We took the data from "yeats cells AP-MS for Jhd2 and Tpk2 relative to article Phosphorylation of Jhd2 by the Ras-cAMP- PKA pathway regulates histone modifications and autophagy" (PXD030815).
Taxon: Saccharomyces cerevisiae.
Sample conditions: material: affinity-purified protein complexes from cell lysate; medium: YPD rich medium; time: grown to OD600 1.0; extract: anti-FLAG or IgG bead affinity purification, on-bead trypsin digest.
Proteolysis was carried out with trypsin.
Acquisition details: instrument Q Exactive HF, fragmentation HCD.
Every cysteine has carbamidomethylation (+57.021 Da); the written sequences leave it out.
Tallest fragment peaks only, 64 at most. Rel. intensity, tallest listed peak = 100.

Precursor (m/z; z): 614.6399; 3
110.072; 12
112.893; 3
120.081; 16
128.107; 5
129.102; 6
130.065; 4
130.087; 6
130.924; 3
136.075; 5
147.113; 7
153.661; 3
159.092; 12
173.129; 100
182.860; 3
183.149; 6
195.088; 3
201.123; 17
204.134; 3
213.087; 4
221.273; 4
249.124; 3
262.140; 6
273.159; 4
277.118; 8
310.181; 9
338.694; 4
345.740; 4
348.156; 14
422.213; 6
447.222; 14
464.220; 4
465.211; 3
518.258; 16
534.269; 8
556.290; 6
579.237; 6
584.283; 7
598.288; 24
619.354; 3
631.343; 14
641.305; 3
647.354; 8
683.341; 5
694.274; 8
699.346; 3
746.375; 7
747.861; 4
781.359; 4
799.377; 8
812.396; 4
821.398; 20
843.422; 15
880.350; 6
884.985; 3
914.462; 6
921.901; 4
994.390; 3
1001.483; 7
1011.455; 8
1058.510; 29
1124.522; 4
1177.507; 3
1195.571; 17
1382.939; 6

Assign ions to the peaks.
110.072 -> immonium H, 120.081 -> immonium F, 129.102 -> y1-H2O, 130.087 -> y1-NH3, 147.113 -> y1, 173.129 -> a2, 195.088 -> internal HG, 201.123 -> b2, 213.087 -> internal PD, 249.124 -> internal FE-CO, 262.140 -> y2, 277.118 -> internal FE, 348.156 -> internal FEA, 422.213 -> y8^2, 447.222 -> y4, 518.258 -> y5, 598.288 -> y12^2, 631.343 -> y6, 683.341 -> y14^2, 746.375 -> y7, 747.861 -> y15^2, 812.396 -> y16-H2O^2, 821.398 -> y16^2, 843.422 -> y8, 914.462 -> y9, 1001.483 -> y10, 1058.510 -> y11, 1195.571 -> y12

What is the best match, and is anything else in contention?
* SIFEAVHGSAPDIAGQDK	near certain

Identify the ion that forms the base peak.
The peak at m/z 173.129 comes from a2, that is, the first 2 residues (SI), charge 1+, minus CO.

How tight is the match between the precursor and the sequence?
Theoretical m/z 614.6391; mass error +1.3 ppm.

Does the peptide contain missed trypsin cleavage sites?
None present.

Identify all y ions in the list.
y1, y2, y4, y5, y6, y7, y8, y9, y10, y11, y12, y14, y15 and y16.